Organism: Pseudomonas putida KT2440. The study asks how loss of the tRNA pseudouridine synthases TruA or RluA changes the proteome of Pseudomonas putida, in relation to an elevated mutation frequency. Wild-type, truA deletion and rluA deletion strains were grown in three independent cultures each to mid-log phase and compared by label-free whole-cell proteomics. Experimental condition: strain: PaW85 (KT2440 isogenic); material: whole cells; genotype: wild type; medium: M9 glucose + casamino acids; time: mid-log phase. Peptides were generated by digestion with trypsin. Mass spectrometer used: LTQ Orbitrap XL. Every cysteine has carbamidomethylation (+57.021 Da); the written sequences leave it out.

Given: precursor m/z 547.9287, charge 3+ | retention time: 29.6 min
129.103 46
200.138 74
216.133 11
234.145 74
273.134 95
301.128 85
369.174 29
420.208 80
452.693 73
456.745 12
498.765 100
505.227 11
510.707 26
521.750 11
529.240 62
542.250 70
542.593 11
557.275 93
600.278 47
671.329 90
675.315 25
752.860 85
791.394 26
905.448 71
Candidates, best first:
#1 HYLDAHNNSTRGEK, probability 90%
Error: -0.8 ppm | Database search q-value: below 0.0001 | Source protein: GntR family transcriptional regulator (PP_2333, Q88KF7) | Organism: Pseudomonas putida | Order taken from the database: L3-D4, N8-K14
Assignments:
mz,ion
791.394,y7
905.448,y8
521.750,y9 2+
557.275,y10 2+
671.329,y12 2+
752.860,y13 2+
301.128,b2
529.240,b4
600.278,b5
369.174,b6 2+
129.103,y1-H2O
675.315,b12-NH3 2+
273.134,a2
542.250,precursor-NH3 3+